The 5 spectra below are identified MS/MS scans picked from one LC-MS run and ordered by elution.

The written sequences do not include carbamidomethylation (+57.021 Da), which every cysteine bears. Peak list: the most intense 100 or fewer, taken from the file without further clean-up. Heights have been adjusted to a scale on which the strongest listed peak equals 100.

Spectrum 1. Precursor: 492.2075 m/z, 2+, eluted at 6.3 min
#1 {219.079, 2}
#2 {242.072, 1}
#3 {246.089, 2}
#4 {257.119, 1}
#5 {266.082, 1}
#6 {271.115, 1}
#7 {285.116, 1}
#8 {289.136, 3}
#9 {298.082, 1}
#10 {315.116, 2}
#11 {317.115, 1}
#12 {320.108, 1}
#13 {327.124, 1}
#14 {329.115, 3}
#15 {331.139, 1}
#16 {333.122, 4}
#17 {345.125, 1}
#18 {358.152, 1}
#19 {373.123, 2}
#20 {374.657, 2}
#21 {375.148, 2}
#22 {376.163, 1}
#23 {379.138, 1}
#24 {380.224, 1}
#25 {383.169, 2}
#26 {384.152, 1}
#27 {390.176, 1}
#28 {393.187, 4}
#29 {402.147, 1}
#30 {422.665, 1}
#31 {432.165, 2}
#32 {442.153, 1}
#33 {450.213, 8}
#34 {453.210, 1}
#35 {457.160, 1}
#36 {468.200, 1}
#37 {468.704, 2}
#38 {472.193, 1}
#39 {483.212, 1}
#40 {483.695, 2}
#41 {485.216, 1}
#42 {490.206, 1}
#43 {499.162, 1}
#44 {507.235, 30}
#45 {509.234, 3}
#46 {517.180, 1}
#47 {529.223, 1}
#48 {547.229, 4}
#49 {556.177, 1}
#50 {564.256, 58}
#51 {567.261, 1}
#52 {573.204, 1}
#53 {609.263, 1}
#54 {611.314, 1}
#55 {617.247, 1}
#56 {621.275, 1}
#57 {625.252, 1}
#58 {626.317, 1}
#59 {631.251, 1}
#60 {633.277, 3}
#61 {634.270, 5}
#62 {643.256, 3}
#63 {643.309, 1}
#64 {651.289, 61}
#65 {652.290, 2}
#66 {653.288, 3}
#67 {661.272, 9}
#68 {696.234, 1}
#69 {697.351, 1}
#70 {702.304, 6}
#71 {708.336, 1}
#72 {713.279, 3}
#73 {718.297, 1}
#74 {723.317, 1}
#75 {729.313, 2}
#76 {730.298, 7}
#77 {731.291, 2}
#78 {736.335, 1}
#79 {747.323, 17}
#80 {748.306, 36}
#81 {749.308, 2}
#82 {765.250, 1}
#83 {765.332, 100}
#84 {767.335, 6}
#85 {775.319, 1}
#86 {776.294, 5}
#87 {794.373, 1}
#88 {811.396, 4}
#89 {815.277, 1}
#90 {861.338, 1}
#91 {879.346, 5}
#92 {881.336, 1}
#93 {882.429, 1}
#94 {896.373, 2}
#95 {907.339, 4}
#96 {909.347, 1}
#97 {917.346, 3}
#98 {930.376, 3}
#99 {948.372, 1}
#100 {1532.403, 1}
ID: SMNSGGGSMR (confident, 99%)
Assigned peaks: y8 765.332; y7 651.289; y6 564.256; y8-NH3 748.306; y5 507.235; y8-H2O 747.323; y4 450.213; y9-NH3 879.346; y6-NH3 547.229; b3 333.122; y3 393.187; y7-H2O 633.277; y2-NH3 289.136; b2 219.079; y8-NH3 isotope 749.308; y8^2 383.169; prec-NH3^2 483.695; y9 896.373; b3-H2O 315.116; int. MN 246.089; y8-NH3^2 374.657; y7 isotope 652.290; b4-H2O 402.147; y5-NH3 490.206; y3-NH3 376.163; b7-H2O 573.204
Another precursor seems to contribute: TANASGATYK/2 at m/z 492.24, with y6 626.317; y7 697.351; y8 811.396; y9 882.429

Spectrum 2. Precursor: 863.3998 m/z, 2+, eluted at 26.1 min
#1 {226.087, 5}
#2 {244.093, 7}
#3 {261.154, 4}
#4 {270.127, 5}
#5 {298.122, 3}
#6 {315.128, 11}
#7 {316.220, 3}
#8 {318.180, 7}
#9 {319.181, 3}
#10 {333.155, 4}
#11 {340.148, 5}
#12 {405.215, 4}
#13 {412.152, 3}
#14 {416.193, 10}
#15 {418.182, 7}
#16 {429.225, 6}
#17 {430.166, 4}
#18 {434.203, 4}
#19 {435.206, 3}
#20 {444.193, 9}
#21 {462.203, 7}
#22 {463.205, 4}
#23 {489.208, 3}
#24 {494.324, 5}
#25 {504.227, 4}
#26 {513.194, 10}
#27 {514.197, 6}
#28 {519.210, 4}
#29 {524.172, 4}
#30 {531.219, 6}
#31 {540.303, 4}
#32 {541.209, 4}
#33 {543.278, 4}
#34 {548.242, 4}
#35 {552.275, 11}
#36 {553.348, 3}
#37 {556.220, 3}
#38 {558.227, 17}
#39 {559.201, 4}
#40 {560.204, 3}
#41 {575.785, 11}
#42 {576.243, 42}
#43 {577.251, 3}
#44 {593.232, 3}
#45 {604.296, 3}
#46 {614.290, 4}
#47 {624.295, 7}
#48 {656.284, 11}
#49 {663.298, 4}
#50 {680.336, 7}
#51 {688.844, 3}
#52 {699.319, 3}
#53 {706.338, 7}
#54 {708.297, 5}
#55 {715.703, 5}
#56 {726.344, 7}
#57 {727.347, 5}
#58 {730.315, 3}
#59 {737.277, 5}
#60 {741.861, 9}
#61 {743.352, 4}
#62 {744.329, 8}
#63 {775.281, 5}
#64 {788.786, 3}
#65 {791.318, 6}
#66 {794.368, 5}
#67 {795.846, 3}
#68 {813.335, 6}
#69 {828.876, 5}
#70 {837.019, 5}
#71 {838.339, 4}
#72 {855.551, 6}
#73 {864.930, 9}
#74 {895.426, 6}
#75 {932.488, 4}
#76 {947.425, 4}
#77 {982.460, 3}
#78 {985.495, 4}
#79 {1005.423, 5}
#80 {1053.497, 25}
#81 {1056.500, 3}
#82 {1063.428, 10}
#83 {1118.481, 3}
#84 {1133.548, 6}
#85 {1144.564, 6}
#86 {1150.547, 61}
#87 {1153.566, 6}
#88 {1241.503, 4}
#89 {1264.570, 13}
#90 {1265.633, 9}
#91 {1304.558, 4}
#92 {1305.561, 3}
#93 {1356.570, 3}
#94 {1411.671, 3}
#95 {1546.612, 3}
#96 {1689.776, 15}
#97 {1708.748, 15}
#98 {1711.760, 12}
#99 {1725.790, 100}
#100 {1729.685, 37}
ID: ENAFNPASTNQFSGNK (confident, 99%)
Assigned peaks: prec 1725.790; y11 1150.547; b5 576.243; y10 1053.497; b5-H2O 558.227; y12 1264.570; y11^2 575.785; y5 552.275; b3 315.128; b4-H2O 444.193; y14^2 741.861; b7 744.329; b4 462.203; y13^2 706.338; y6 680.336; y3 318.180; b2 244.093; y12-NH3^2 624.295; y8 895.426; y7 794.368; y6-NH3 663.298; int. NAF 333.155; a4 434.203; y4 405.215; b12-NH3 1304.558; b4 isotope 463.205; y2 261.154; b5 isotope 577.251; y13 1411.671; y9 982.460; y3 isotope 319.181; b12-NH3 isotope 1305.561

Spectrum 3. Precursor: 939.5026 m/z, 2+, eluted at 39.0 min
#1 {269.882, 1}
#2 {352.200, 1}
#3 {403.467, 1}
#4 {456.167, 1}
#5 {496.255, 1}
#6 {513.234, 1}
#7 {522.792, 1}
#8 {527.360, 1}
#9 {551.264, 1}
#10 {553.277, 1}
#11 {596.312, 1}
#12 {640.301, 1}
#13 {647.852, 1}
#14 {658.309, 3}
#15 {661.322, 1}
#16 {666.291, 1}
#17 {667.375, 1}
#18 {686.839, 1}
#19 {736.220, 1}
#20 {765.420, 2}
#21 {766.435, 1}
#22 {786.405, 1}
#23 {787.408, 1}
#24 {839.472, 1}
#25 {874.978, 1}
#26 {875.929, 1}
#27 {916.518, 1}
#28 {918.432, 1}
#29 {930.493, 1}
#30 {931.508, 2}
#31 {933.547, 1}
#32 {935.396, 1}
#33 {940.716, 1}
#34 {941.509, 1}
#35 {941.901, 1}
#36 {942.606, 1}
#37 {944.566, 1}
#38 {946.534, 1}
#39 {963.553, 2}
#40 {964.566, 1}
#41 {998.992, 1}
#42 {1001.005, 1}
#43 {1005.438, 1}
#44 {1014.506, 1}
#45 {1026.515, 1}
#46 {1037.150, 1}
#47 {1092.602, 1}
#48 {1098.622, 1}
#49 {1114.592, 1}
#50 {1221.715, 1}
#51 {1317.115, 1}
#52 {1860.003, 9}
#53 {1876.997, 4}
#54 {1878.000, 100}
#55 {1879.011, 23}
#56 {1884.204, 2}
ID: EAGDTALKEVVVIGYGTR (probable, 90%)
Assigned peaks: prec 1878.000; prec isotope 1879.011; b7 658.309; y7 765.420; y9 963.553; y10 1092.602; y16^2 839.472; y4 496.255; y9-NH3 946.534; b8 786.405; b5-H2O 456.167; b7-H2O 640.301; b10 1014.506; y5 553.277; b8 isotope 787.408; prec-H2O^2 930.493; y17^2 874.978

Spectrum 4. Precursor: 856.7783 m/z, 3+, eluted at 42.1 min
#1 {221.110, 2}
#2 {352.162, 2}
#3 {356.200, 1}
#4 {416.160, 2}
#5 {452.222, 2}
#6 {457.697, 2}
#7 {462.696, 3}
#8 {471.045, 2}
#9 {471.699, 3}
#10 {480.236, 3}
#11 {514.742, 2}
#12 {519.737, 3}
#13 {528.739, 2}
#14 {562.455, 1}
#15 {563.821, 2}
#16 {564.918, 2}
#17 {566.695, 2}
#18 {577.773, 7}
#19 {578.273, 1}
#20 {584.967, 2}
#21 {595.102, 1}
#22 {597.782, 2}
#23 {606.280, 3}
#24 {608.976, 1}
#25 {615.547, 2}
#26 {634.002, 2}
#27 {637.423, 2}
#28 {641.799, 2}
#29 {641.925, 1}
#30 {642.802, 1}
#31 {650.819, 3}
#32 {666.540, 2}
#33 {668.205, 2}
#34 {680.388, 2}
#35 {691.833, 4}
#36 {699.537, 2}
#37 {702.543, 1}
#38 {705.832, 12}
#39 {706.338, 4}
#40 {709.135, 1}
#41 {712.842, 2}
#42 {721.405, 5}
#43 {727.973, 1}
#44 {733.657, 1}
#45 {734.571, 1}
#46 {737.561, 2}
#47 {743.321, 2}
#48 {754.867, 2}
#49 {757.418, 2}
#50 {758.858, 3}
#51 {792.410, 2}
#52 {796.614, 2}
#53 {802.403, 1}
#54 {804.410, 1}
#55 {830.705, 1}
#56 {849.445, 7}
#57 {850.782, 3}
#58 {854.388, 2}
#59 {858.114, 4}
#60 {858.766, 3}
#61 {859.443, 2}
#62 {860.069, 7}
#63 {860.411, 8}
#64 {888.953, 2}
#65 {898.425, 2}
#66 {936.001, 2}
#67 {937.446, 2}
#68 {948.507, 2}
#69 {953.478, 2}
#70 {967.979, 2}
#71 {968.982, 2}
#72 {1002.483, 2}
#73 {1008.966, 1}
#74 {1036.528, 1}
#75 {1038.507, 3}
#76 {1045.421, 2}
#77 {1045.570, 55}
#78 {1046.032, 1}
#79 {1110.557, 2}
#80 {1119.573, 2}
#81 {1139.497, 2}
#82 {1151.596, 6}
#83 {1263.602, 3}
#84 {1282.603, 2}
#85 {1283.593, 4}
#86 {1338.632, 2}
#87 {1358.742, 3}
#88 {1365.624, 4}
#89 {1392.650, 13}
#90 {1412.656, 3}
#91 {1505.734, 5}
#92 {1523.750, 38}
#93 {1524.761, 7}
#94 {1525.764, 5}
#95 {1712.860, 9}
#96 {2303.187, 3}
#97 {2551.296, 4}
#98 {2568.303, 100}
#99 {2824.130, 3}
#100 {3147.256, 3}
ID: EHGFYGGHGIVGAQIPVGAGIAFADK (confident, 99%)
Assigned peaks: prec 2568.303; y11 1045.570; b15 1523.750; b14-H2O 1392.650; b14^2 705.832; b15 isotope 1524.761; b11^2 577.773; y9 849.445; y24^2 1151.596; b15-H2O 1505.734; b15 2nd isotope 1525.764; b14^2 isotope 706.338; b12^2 606.280; prec-H2O^3 850.782; y4 480.236; b9-H2O^2 462.696; b9^2 471.699; b13 1282.603; y8 792.410; y10 948.507; b13^2 641.799; y16^2 757.418; b18^2 888.953; b11^2 isotope 578.273; b22-NH3^2 1036.528

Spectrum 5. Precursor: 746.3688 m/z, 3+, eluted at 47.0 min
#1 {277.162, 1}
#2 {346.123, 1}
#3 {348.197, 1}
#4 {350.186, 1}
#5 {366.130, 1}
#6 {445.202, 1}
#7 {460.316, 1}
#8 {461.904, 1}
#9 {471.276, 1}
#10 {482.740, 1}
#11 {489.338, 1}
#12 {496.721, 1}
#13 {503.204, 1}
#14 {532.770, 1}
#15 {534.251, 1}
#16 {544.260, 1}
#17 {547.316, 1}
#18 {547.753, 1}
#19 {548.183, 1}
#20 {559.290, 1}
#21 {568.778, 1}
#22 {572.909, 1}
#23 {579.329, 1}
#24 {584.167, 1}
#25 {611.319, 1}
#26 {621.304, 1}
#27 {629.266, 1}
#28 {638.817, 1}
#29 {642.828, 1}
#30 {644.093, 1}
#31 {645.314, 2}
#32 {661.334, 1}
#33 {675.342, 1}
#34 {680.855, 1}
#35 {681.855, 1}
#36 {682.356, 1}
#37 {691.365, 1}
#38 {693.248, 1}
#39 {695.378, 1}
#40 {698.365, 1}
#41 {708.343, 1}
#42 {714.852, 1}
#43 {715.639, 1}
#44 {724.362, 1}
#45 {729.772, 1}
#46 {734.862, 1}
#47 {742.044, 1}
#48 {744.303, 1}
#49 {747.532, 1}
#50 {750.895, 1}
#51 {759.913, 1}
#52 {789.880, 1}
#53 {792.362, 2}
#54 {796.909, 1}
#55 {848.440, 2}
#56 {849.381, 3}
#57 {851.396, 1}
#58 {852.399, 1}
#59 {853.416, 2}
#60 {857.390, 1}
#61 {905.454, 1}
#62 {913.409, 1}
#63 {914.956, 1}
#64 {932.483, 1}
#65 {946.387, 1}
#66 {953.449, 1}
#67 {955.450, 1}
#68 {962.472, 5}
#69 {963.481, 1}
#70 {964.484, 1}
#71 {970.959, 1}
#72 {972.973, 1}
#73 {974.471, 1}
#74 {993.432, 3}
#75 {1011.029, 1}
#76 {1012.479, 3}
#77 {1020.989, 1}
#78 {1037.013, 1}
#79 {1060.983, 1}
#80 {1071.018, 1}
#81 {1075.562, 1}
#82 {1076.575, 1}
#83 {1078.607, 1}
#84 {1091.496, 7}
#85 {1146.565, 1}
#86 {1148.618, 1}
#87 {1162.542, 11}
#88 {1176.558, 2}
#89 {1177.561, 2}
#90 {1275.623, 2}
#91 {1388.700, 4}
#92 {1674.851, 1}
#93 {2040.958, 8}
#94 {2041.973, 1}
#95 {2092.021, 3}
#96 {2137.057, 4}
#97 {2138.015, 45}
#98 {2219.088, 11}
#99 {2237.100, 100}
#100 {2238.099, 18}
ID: VPDTESDLPHALLGMQWAEK (probable, 90%)
Assigned peaks: y19 2138.015; b11 1162.542; y18 2040.958; b10 1091.496; y8 962.472; b13 1388.700; y7 849.381; y18-NH3^2 1012.479; y15^2 848.440; b12 1275.623; y6 792.362; y18^2 1020.989; b8 857.390; y18 isotope 2041.973; y8 isotope 963.481; y9 1075.562; y8 2nd isotope 964.484; b7 744.303; y12-NH3^2 682.356; int. GMQW 503.204; int. DTE 346.123; y5 661.334; b18-NH3^2 972.973; y19-NH3^2 1060.983; y9 isotope 1076.575; b6 629.266

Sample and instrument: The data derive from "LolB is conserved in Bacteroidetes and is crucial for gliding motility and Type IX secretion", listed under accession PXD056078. The biological material was derived from Flavobacterium johnsoniae. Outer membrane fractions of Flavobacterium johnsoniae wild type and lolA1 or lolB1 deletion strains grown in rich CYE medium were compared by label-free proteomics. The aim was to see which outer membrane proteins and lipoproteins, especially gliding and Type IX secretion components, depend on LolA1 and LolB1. Digestion enzyme: trypsin. Data acquired on timsTOF Pro.